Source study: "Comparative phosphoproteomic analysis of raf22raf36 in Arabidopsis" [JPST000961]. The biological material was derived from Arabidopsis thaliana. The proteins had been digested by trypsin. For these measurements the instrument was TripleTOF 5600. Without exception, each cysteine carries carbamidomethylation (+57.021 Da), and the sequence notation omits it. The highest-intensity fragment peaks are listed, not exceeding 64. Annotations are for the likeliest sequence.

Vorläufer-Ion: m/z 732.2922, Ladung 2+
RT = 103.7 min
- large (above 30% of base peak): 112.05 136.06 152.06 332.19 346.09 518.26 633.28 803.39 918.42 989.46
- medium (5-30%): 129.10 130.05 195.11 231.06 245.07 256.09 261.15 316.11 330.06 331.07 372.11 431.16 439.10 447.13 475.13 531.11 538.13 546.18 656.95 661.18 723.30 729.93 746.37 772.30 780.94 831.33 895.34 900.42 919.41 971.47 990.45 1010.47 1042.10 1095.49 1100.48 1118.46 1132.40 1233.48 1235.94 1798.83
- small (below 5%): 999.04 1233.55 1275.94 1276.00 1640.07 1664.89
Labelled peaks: 261.15 (y3), 332.19 (y4), 518.26 (y6), 633.28 (y7), 746.37 (y8), 803.39 (y9), 918.42 (y10), 989.46 (y11), 231.06 (b2), 346.09 (b3), 475.13 (b4), 546.18 (b5), 661.18 (b6), 1132.40 (b11), 129.10 (y1-H2O), 900.42 (y10-H2O), 1100.48 (y12-H2O), 447.13 (a4), 723.30 (precursor-H2O++)
Ranked matches:
#1 DDDEADGLDGEAGGK, probability 0.99
PTMs: none
Elemental formula: C56H86N16O30
Calculated monoisotopic mass: 1462.5696 Da
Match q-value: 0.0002
Observed mass: 1462.570 Da